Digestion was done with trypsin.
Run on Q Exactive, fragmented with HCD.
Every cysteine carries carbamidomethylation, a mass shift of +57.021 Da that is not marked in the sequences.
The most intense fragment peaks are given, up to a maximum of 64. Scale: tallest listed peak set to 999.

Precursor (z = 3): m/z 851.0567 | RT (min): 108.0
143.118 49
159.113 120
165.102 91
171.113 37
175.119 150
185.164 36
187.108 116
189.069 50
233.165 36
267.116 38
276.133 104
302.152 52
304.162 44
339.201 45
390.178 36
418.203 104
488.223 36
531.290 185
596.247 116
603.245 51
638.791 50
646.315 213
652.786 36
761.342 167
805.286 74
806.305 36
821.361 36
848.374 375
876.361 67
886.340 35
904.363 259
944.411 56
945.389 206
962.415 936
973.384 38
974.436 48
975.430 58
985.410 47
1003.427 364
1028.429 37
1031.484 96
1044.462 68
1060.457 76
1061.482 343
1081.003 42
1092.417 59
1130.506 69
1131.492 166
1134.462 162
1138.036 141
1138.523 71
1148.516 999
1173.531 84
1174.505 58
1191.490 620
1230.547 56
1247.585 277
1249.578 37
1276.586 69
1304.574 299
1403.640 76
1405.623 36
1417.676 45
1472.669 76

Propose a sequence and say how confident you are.
YMNGHSDVVMGLVSVNSDDLNER
Conf.: confident, 99%

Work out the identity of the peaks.
175.119 y1 +R, 304.162 y2 +E, 418.203 y3 +N, 531.290 y4 +L, 646.315 y5 +D, 761.342 y6 +D, 848.374 y7 +S, 962.415 y8 +N, 1061.482 y9 +V, 1148.516 y10 +S, 1247.585 y11 +V, 1417.676 y13 +GL, 805.286 b7, 904.363 b8 +V, 1003.427 b9 +V, 1134.462 b10 +M, 1191.490 b11 +G, 596.247 b11^2+, 1304.574 b12 +L, 652.786 b12^2+, 1403.640 b13 +V, 944.411 y8-H2O, 945.389 y8-NH3, 1044.462 y9-NH3, 1130.506 y10-H2O, 1131.492 y10-NH3, 1230.547 y11-NH3, 886.340 b8-H2O, 985.410 b9-H2O, 1472.669 b14-H2O, 267.116 a2, 876.361 a8, 975.430 a9, 1276.586 a12, 143.118 internal-GL-CO, 159.113 internal-VS-CO, 171.113 internal-GL, 187.108 internal-VS, 189.069 internal-MG, 302.152 internal-MGL

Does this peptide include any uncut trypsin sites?
Zero.

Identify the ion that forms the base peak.
The peak at m/z 1148.516 belongs to y10, i.e. the last 10 residues (SVNSDDLNER), charge 1+.

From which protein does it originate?
Cystathionine gamma-lyase (Cth, A0A0G2K3C5), residues 212 to 234.

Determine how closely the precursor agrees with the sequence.
Since the calculated m/z is 851.0566, the error works out to +0.2 ppm.